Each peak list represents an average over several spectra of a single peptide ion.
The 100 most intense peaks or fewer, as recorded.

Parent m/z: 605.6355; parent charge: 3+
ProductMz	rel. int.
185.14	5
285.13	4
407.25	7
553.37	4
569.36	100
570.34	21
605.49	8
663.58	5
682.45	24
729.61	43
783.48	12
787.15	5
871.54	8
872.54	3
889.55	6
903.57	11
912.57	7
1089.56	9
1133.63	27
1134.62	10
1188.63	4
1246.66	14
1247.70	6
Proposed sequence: N(deam)EIIRFEETLYGSSR
Reliability: strong
Molecular formula: C79H123N21O28
Monoisotopic mass: 1813.8846 Da
Explained intensity: 82%
Cleavages seen: 6 of 14
Order not shown by the fragments: N1-I3, I4-R5, F6-E7, Y11-R15
Ions assigned: 285.13 is y5(2+), 569.36 is y5, 570.34 is y5 13C, 682.45 is y6, 729.61 is y12(2+), 783.48 is y7, 903.57 is b7, 912.57 is y8, 1133.63 is b9, 1134.62 is b9 13C, 1188.63 is y10, 1246.66 is b10, 1247.70 is b10 13C

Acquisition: The analysed material came from Zea mays. The peptide ions were fragmented by HCD. Fragment masses are of low resolution, good to about 0.5 m/z.